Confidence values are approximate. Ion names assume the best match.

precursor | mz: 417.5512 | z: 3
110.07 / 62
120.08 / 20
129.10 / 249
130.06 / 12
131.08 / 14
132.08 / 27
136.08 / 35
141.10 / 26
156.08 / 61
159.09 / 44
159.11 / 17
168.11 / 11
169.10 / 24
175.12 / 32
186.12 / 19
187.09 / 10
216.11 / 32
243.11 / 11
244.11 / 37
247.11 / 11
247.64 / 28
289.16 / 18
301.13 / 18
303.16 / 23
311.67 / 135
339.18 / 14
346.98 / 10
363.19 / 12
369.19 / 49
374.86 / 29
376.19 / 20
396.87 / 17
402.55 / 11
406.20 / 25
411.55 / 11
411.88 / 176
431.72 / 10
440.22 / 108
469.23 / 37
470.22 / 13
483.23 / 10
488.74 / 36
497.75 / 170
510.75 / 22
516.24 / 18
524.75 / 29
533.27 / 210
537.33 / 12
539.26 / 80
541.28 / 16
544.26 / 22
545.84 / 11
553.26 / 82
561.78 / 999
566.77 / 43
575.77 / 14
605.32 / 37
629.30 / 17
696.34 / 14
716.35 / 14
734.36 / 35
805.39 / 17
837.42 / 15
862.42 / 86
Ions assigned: y4 2+ 311.67; y5 2+ +E 376.19; y7 2+ +GA 440.22; y8 2+ +W 533.27; y9 2+ +G 561.78; b2 +KG 186.12; b6 629.30; y4-NH3 605.32; y4-NH3 2+ 303.16; y5-NH3 734.36; y6-NH3 805.39; y7-NH3 862.42; y7-NH3 2+ 431.72; y8-NH3 2+ 524.75; y9-NH3 2+ 553.26; b2-H2O 168.11; b2-NH3 169.10; b5-NH3 483.23; precursor-H2O 3+ 411.55; precursor-NH3 3+ 411.88; internal GW-CO 216.11; internal GW 244.11; internal GWG 301.13; imm Y 136.08; imm W 159.09
Candidate peptides:
1. KGWGAEYRRQ (prob. 0.99)
Mods: none; Elemental formula: C55H83N19O15; Theoretical neutral mass: 1249.6316 Da; Measured neutral mass: 1249.632 Da; Stretches of unproven order: G4-A5, Y7-Q10

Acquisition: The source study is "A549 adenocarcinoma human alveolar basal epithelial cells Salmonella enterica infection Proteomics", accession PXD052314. The study's record names Escherichia coli and Homo sapiens. Sample conditions: strain: A549; material: cells. Prep note: protease digestion skipped. MS2 spectra: HCD, acquired on Orbitrap Exploris 480.